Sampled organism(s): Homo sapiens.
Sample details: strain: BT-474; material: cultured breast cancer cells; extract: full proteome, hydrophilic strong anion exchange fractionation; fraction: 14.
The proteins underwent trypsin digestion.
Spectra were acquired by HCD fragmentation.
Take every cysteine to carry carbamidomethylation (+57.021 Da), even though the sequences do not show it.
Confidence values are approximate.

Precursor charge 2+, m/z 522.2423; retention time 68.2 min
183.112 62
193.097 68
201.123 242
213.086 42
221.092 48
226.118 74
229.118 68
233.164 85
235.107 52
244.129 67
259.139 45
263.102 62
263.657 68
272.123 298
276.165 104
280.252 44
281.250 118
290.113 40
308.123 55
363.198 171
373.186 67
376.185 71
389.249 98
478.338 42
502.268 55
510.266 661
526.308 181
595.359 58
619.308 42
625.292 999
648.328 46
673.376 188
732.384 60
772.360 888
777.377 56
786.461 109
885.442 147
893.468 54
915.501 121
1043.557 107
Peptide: [Carbamyl]-DLFDFSTR [99%]
Modifications: carbamylation on the N-terminus
Calculated mass: 1042.4720 Da
Explained intensity: 61%
From protein: WD repeat-containing protein 18 (WDR18, Q9BV38)
Order taken from the database: T7-R8
Ion assignments: 625.29 -> y5, 772.36 -> y6, 510.27 -> y4, 272.12 -> b2, 363.20 -> y3, 885.44 -> y7, 276.17 -> y2, 376.19 -> int(LFD), 244.13 -> a2, 263.10 -> int(FD), 235.11 -> int(FS), 259.14 -> y2-NH3